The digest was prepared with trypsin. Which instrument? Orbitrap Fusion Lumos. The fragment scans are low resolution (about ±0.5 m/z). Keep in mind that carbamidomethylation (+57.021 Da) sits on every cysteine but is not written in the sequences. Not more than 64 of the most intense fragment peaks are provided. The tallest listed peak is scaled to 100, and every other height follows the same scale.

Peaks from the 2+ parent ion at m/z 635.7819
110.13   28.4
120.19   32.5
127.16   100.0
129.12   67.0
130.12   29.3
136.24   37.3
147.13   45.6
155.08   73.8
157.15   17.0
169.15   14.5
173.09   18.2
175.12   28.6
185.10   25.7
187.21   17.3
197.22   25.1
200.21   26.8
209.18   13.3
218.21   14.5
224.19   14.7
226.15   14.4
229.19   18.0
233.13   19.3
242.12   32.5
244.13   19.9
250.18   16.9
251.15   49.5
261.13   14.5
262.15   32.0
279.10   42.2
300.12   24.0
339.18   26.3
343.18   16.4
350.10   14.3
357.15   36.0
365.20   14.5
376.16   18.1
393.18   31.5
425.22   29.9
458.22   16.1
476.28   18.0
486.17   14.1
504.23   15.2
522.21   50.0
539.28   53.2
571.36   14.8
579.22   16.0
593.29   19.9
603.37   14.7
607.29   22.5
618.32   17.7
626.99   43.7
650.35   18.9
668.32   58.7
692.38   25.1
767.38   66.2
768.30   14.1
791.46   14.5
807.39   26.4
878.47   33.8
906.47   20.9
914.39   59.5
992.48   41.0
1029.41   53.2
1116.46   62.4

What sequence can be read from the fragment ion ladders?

The precursor is at m/z 635.7819, its charge is 2+, and its neutral mass is 1269.549 Da.

y series | from C-terminus | start H2O + H+ (19.018):
y1 147.13: +128.11 = K/Q
y2 262.15: +115.02 = D
y3 425.22: +163.07 = Y
y4 539.28: +114.06 = N
y5 668.32: +129.04 = E
y6 767.38: +99.06 = V
y7 914.39: +147.01 = F
y8 1029.41: +115.02 = D
y9 1116.46: +87.05 = S
Final y -> MH+: 154.10 = possibly G + P (order not shown)

With a proton (1.007) as the starting point, the b ladder from the N-terminus reads:
b2 155.08: +154.07 = possibly G + P (order not shown)
b3 242.12: +87.04 = S
b4 357.15: +115.03 = D
b5 504.23: +147.08 = F
b6 603.37: +99.14 = V

What the steps support is {154.07}SDFVENYD(K/Q); they leave the rest open.

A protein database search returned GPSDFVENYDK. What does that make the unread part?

The gap of 154.07 is GP, calculated 154.074.
The peptide's calculated mass is 1269.551 Da.

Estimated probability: 99%
Annotation:
y1+	147.13
y2+	262.15
y3+	425.22
y4+	539.28
y5+	668.32
y6+	767.38
y7+	914.39
y8+	1029.41
y9+	1116.46
y10++	607.29
b2+	155.08
b3+	242.12
b4+	357.15
b5+	504.23
b6+	603.37
y1-H2O+	129.12
y2-H2O+	244.13
b3-H2O+	224.19
b4-H2O+	339.18
b5-H2O+	486.17
a2+	127.16
precursor-H2O++	626.99
immonium F	120.19
immonium Y	136.24
y6+ 13C	768.30